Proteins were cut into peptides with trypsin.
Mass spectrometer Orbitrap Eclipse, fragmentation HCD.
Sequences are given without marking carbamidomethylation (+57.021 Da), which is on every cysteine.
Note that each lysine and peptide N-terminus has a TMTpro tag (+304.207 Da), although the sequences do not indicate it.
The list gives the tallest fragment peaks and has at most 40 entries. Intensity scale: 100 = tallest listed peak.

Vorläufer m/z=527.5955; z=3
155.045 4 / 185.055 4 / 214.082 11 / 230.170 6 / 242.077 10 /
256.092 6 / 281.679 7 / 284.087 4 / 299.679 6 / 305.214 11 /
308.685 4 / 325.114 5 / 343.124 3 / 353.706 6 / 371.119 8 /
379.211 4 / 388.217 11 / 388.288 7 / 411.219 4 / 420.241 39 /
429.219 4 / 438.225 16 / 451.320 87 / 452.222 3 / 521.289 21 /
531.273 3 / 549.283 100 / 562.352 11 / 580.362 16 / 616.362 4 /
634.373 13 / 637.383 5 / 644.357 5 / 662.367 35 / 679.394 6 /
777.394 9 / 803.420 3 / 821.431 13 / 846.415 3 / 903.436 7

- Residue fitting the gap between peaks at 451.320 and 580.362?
  The distance between the peaks is 129.042, which fits the residue mass of glutamate (E), 129.043.

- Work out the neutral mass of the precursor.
  (m/z − 1.00728) × 3 = 1579.765 Da.

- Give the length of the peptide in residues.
  Number of residues: 8.

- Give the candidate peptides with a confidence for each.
  DELDS[Phospho]GEK
Certainty: 99%
Alternatives: none in contention

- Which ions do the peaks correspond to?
  281.679 [y2-18^2+], 305.214 [tag ion], 353.706 [y4-98^2+], 411.219 [y5-98^2+], 420.241 [b1], 451.320 [y1], 521.289 [a2], 531.273 [b2-18], 549.283 [b2], 562.352 [y2-18], 580.362 [y2], 634.373 [a3], 637.383 [y3], 644.357 [b3-18], 662.367 [b3], 777.394 [b4], 821.431 [y5-98], 846.415 [b5-98], 903.436 [b6-98]

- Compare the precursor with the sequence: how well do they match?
  +1.2 ppm, based on a calculated m/z of 527.5949.

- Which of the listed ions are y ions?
  y1, y2 and y3.